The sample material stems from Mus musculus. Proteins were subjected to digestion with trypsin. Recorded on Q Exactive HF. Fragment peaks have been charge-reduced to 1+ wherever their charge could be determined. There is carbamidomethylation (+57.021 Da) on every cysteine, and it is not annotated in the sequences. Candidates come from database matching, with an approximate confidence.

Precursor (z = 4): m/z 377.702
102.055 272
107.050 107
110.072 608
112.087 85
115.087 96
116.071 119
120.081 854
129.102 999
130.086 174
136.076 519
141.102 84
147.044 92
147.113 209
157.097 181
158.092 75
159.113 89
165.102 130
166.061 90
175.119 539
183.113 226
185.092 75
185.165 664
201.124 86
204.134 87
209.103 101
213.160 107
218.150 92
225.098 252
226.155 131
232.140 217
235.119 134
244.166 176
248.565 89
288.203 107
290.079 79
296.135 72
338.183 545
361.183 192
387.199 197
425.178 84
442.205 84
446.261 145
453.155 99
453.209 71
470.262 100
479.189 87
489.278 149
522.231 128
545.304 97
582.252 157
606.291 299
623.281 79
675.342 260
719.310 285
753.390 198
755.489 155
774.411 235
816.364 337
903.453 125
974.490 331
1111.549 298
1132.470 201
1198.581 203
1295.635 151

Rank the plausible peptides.
VLPSHAEVGEKEGR, very strong

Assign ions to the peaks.
185.165 = a2; 110.072 = imm H; 175.119 = y1; 974.490 = y9; 1111.549 = y10; 102.055 = imm E; 675.342 = y6; 774.411 = y7; 232.140 = y2; 1198.581 = y11; 361.183 = y3; 1295.635 = y12; 489.278 = y4; 522.231 = internal PSHAE; 903.453 = y8; 213.160 = b2; 112.087 = imm R-NH3; 425.178 = internal SHAE; 158.092 = y1-NH3; 296.135 = internal SHA

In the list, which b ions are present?
b2.